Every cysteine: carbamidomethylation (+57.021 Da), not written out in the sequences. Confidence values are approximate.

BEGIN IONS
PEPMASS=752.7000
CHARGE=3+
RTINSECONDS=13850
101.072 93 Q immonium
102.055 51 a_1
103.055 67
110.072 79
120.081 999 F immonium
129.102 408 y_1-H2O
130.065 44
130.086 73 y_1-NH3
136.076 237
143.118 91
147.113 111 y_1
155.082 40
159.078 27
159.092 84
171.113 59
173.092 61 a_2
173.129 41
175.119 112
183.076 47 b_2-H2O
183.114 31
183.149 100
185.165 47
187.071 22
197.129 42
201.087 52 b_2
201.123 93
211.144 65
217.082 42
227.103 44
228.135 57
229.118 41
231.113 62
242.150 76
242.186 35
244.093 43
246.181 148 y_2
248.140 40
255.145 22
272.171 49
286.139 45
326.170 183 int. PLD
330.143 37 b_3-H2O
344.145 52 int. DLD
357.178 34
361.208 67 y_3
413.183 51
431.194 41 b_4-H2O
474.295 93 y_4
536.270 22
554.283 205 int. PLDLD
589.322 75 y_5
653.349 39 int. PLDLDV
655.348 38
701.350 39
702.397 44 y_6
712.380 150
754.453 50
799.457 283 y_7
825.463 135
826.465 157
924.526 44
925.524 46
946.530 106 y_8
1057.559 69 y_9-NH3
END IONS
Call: EAFTDADNFGIQFPLDLDVK selected as M+1
Probability correct: 80%
Lower-ranked matches: EAFTDADN[+0.9840]FGIQFPLDLDVK (confidence 5%)
The extra dalton could be deamidation or an isotope peak.
Protein: Phospholipid scramblase 1 (PLSCR1, O15162)
Position in protein: 269-288
Neutral mass: 2255.078 Da (M+1 peak)

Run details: The sample originates from Homo sapiens. Recorded for this sample: material: primary fibroblasts; treatment: untreated control; extract: cytoplasmic fraction; method: LC-MS/MS data-dependent, Q Exactive, label-free. Enzyme used for proteolysis: trypsin. Acquired with HCD fragmentation.